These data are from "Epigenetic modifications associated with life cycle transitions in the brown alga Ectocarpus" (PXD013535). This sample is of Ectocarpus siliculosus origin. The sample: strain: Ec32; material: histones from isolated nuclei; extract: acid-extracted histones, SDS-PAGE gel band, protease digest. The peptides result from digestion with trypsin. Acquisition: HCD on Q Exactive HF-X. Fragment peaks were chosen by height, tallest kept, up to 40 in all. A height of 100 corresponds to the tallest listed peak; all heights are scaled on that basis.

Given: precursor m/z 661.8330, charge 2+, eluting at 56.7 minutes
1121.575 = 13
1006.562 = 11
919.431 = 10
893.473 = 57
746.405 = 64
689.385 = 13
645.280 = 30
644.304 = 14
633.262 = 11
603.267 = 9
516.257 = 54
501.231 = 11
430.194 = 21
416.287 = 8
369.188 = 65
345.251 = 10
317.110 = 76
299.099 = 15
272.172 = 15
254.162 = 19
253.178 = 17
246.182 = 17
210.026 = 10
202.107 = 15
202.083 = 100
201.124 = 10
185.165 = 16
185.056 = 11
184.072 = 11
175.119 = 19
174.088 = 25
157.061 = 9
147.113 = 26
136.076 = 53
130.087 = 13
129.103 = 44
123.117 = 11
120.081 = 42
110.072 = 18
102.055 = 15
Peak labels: b2 202.083, b3 317.110, y8 746.405, y9 893.473, y1-H2O 129.103, immonium F 120.081, y1 147.113, a2 174.088, b4 430.194, y2 246.182, b3-H2O 299.099, y1-NH3 130.087, y7 689.385, b2-H2O 184.072, y10 1006.562, b2-NH3 185.056, y3 345.251, y4 416.287
Best match: NSDLFGGTDAVVK (0.99)
Formula: C57H91N15O21; Calculated monoisotopic mass: 1321.6514 Da; Error: +0.0 ppm; Bond coverage: 9 of 12; Taxon: Ectocarpus siliculosus; Observed mass: 1321.651 Da; Order not shown by the fragments: N1-S2, G7-D9